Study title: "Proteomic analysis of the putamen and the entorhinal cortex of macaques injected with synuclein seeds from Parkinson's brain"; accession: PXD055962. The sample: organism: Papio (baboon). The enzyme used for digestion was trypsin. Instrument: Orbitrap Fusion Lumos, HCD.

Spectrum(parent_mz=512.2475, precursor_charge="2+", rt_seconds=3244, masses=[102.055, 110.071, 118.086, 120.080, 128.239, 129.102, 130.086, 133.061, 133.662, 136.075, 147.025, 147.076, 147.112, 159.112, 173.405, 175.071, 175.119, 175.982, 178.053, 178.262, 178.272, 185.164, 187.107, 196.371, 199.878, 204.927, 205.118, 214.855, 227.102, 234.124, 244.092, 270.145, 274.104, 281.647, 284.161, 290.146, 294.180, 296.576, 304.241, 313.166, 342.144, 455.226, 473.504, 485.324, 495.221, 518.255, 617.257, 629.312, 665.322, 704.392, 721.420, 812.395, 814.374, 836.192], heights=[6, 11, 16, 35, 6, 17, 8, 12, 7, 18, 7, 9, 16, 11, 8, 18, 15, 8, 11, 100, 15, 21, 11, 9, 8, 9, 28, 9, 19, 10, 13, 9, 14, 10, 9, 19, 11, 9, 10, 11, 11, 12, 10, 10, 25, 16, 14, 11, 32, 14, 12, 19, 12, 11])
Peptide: NPFFLDDR (firm, 99%)
Modified residues: none | Elemental formula: C47H66N12O14 | Monoisotopic mass: 1022.4821 Da | Precursor mass error: -1.7 ppm | Backbone bonds with an ion: 6 of 7 | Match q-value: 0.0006 | Protein: Acid ceramidase (ASAH1, A0A2I3NBT2) | Residues: 342-349
Peak assignments: 175.12 is y1, 290.15 is y2, 518.26 is y4, 665.32 is y5, 812.40 is y6, 455.23 is y7 2+, 342.14 is b3-NH3, 120.08 is F immonium